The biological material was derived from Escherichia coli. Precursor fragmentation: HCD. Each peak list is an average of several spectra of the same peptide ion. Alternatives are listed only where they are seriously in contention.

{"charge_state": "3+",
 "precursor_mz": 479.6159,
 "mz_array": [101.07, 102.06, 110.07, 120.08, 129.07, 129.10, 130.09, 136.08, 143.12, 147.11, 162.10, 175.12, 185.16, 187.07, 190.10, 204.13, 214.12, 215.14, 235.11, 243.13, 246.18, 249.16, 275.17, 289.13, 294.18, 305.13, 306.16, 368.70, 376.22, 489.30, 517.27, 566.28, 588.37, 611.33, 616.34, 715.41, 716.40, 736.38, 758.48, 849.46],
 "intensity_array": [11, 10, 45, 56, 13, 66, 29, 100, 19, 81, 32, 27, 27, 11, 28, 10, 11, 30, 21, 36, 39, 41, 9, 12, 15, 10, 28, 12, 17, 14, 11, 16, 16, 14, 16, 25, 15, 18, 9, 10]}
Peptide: RHGGTGLGLVITQK, probability 0.99
Monoisotopic mass: 1435.8259 Da
Share of listed intensity explained: 35%
Cleavages seen: 8 of 13
Fragment matches: y1 = 147.11, y1-18 = 129.10, Imm-H = 110.07, y1-17 = 130.09, b8 = 736.38, y3 = 376.22, b6 = 566.28, y5 = 588.37, y4 = 489.30, b8^2 = 368.70, Imm-Q = 101.07, b9 = 849.46, y7 = 758.48, y2 = 275.17